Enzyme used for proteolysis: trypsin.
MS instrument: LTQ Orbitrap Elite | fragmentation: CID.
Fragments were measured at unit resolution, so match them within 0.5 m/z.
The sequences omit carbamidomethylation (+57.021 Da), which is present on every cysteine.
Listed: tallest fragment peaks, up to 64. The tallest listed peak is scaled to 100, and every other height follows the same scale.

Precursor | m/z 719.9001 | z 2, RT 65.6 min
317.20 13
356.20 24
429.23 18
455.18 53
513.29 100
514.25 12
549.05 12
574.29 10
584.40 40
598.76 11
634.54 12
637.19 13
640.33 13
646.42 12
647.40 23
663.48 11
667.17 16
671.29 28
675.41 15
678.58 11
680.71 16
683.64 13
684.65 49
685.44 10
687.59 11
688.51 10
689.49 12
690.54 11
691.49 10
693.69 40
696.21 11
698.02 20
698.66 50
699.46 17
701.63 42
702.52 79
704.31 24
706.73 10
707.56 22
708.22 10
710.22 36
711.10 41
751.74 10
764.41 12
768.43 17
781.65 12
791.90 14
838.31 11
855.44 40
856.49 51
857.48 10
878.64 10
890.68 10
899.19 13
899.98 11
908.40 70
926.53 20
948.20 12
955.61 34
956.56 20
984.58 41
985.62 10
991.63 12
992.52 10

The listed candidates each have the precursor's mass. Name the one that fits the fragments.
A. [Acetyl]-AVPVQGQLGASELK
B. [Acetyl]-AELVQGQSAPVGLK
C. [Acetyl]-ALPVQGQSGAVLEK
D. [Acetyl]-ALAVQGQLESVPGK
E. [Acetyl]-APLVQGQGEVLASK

Answer: B ([Acetyl]-AELVQGQSAPVGLK).

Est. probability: 99%
Interpreted peaks: y3 at 317.20, b3 at 356.20, b4 at 455.18, y5 at 513.29, y5 M+1 at 514.25, y6 at 584.40, b6 at 640.33, y13^2+ at 663.48, y7 at 671.29, parent-H2O^2+ at 711.10, b7 at 768.43, b8 at 855.44, y9 at 856.49, y9 M+1 at 857.48, b9 at 926.53, y10 at 984.58, y10 M+1 at 985.62